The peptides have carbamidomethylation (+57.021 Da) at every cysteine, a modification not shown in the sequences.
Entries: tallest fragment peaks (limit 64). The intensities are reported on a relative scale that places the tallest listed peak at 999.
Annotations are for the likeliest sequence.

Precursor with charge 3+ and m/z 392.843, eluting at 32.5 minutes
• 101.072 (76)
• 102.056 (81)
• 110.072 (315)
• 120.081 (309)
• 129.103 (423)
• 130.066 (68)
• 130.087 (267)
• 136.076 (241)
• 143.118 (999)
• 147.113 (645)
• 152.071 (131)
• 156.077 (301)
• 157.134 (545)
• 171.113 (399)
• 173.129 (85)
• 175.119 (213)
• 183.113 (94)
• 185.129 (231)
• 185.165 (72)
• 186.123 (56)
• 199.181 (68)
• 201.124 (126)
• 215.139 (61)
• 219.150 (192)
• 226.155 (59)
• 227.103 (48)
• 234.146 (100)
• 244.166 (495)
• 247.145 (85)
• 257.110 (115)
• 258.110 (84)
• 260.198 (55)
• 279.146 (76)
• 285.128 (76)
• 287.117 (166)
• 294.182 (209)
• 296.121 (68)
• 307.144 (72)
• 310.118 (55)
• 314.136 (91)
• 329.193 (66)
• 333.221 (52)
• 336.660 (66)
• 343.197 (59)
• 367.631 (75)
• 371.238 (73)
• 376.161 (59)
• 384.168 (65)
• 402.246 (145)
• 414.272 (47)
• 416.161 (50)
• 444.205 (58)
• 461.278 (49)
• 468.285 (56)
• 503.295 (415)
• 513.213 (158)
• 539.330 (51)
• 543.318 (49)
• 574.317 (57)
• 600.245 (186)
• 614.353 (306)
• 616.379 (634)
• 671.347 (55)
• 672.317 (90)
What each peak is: immonium E 102.06; immonium H 110.07; immonium F 120.08; y1-H2O 129.10; y1-NH3 130.09; y1 147.11; y4++ 279.15; y2 307.14; y5++ 336.66; b3 376.16; y3 444.21; y5 672.32
Hits:
#1 NNFEDLHCK, probability 99%
Chemical formula: C49H73N15O17S
Matched intensity: 23%
Cleavages seen: 6 of 8
Observed mass: 1175.507 Da
Residues whose order the peaks leave open: N1-F3

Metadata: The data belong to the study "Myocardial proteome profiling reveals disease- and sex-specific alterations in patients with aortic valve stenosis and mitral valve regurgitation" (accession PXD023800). Organism(s): Homo sapiens. Sample conditions: run type: pooled QC; method: Q Exactive HF-X, label-free data-dependent acquisition, unfractionated. The protease here was trypsin. The technique used to fragment the peptides was HCD.